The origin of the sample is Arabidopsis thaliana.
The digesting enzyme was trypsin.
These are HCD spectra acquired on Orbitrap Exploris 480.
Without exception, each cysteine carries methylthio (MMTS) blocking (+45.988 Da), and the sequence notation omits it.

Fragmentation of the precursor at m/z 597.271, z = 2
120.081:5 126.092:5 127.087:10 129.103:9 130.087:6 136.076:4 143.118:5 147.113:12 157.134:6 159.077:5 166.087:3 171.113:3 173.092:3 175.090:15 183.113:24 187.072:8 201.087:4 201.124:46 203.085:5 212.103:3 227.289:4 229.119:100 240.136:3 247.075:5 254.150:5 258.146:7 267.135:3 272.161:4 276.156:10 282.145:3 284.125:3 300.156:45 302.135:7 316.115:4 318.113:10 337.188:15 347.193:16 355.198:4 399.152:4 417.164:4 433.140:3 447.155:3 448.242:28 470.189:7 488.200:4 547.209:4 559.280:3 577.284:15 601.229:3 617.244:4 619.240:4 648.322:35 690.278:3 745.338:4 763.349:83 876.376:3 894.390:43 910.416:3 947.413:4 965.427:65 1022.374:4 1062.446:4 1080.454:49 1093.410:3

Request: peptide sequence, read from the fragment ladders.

The precursor's neutral mass is 1192.527 Da, given m/z 597.271 and charge 2+.

y ladder from the C-terminus, baseline water + proton = 19.018:
y1 147.113: +128.095 = K
y2 276.156: +129.043 = E
y3 347.193: +71.037 = A
y4 448.242: +101.049 = T
y5 577.284: +129.042 = E
y6 648.322: +71.038 = A
y7 763.349: +115.027 = D
y8 894.390: +131.041 = M
y9 965.427: +71.037 = A
y10 1080.454: +115.027 = D
Step from the final y ion to the whole peptide (MH+): 113.08 = L/I

The b series goes from the N-terminus, and its starting value is a proton (1.007):
b2 229.119: +228.112 = a mass that would fit D + L/I, or E + V, or M + P
b3 300.156: +71.037 = A

Result: LDAMDAETAEK, 1192.528 Da (calculated). These steps cannot tell L from I.

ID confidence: 0.99
What each peak is: 229.119 b2, 763.349 y7, 965.427 y9, 1080.454 y10, 201.124 a2, 300.156 b3, 894.390 y8, 648.322 y6, 448.242 y4, 347.193 y3, 577.284 y5, 175.090 internal-AM-CO, 147.113 y1, 318.113 internal-DAM, 276.156 y2, 129.103 y1-H2O, 187.072 internal-DA, 258.146 y2-H2O, 302.135 internal-AET, 130.087 y1-NH3, 159.077 internal-DA-CO, 203.085 internal-AM, 247.075 internal-MD, 745.338 y7-H2O, 316.115 internal-DAE, 1062.446 y10-H2O, 272.161 a3, 417.164 internal-DAET, 947.413 y9-H2O, 201.087 internal-AE, 284.125 internal-AET-H2O, 433.140 internal-DAMD, 559.280 y5-H2O, 282.145 b3-H2O, 876.376 y8-H2O, 173.092 internal-TA, 447.155 internal-MDAE